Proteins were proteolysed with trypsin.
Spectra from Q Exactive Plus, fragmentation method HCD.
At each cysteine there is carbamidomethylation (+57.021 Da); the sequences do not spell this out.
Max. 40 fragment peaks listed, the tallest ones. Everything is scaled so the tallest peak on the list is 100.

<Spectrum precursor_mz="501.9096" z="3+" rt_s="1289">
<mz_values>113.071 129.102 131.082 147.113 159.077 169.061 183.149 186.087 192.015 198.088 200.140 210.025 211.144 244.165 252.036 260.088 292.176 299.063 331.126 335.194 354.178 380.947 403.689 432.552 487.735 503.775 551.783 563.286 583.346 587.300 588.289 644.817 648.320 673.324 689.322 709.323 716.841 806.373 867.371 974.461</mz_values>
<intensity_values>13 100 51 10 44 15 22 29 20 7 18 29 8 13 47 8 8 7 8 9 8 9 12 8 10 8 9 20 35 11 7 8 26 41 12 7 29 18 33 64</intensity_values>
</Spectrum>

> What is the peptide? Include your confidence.
ASGDAKPAPNEMTSK (prob. 99%)

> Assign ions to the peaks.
[(129.10, "y1-H2O+"), (131.08, "a2+"), (147.11, "y1+"), (159.08, "b2+"), (198.09, "b3-H2O+"), (200.14, "AK internal"), (260.09, "SGD internal"), (331.13, "b4+"), (335.19, "y3+"), (403.69, "y7++"), (487.74, "y9++"), (551.78, "y10++"), (587.30, "y11++"), (644.82, "y12++"), (673.32, "y13++"), (709.32, "y6+"), (716.84, "y14++"), (806.37, "y7+"), (974.46, "y9+")]

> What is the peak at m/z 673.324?
m/z: 673.324 | Ion: y13++ | Description: the last 13 residues (GDAKPAPNEMTSK), charge 2+

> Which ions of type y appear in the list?
y1, y3, y6, y7, y9, y10, y11, y12, y13 and y14.

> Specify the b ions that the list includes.
b2 and b4.